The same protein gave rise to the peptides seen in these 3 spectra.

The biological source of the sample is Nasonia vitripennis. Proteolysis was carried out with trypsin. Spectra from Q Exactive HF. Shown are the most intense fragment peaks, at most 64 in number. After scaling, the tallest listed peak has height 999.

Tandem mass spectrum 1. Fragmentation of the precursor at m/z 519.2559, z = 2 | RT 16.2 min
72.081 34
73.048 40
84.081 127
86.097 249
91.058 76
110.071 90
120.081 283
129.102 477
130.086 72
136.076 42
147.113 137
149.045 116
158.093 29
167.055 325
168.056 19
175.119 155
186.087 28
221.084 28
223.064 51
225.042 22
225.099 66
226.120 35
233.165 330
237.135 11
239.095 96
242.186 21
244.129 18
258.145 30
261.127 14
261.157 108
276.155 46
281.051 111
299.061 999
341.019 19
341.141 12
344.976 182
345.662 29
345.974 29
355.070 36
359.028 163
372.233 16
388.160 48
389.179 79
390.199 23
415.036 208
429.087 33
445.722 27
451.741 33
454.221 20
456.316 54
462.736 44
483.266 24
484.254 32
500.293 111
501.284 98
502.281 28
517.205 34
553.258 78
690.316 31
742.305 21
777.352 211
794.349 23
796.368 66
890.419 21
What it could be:
1) FISHYENK, probability 0.99
Interpreted peaks: y1 147.113, y3 390.199, y4 553.258, y5 690.316, y5^2 345.662, y7 890.419, y7^2 445.722, b2 261.157, b6 777.352, b6^2 389.179, y1-H2O 129.102, y1-NH3 130.086, y2-NH3 244.129, a2 233.165, internal SHY 388.160, Imm-K-NH3 84.081, Imm-L/I 86.097, Imm-H 110.071, Imm-F 120.081, Imm-Y 136.076

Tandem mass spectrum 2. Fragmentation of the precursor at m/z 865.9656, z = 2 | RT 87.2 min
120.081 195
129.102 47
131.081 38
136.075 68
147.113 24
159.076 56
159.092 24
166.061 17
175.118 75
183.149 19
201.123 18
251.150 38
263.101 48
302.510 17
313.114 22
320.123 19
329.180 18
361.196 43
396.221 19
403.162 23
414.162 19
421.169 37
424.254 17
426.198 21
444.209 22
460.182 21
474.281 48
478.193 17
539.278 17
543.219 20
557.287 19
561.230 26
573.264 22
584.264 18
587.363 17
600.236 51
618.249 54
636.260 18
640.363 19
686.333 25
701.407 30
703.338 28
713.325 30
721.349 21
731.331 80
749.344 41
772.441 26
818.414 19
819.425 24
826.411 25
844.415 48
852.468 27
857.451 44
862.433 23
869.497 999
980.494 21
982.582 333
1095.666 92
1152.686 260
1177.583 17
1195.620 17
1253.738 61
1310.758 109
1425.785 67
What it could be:
1) SAFDGTGLLPANILWR, probability 0.99
Interpreted peaks: y1 175.118, y2 361.196, y3 474.281, y4 587.363, y5 701.407, y6 772.441, y7 869.497, y8 982.582, y9 1095.666, y10 1152.686, y11 1253.738, y12 1310.758, y13 1425.785, b2 159.076, b4 421.169, b5 478.193, b7 636.260, b8 749.344, b9 862.433, y7-NH3 852.468, b4-H2O 403.162, b5-H2O 460.182, b6-H2O 561.230, b7-H2O 618.249, b8-H2O 731.331, b9-H2O 844.415, a2 131.081, a8 721.349, precursor-NH3^2 857.451, internal FD 263.101, internal FDG 320.123, internal GTGL 329.180, internal LPAN 396.221, Imm-F 120.081, Imm-W 159.092

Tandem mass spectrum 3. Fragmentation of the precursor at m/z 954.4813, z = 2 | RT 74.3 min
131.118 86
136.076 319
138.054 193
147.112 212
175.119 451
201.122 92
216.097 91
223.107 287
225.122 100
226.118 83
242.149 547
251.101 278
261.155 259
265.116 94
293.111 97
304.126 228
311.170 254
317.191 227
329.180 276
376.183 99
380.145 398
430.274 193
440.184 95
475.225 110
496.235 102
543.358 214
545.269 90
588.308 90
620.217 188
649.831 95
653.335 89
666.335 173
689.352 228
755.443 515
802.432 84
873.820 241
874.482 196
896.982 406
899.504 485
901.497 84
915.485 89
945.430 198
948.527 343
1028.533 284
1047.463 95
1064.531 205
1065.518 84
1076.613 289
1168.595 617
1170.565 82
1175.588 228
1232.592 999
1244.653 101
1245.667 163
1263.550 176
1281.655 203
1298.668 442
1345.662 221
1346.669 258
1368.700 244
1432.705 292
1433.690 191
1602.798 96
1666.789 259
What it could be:
1) IQSFSIGM[+15.9949]EGSPDILAAR, probability 0.99
Interpreted peaks: y1 175.119, y3 317.191, y4 430.274, y5 543.358, y7 755.443, y9 899.504, y10 1028.533, y11 1175.588, y12 1232.592, y13 1345.662, y14 1432.705, y16 1666.789, b2 242.149, b3 329.180, y12-CH4SO 1168.595, y14-CH4SO 1368.700, y16-CH4SO 1602.798, b2-NH3 225.122, b3-H2O 311.170, b5-H2O 545.269, y13 13C 1346.669

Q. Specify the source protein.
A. Asparagine synthetase [glutamine-hydrolyzing] (100113652, A0A7M7J4Y6).

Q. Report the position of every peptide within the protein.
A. IQSFSIGMEGSPDILAAR (280-297), SAFDGTGLLPANILWR (447-462), FISHYENK (550-557).

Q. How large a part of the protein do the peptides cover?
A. The coverage comes to 42 of 560 residues, or 8%.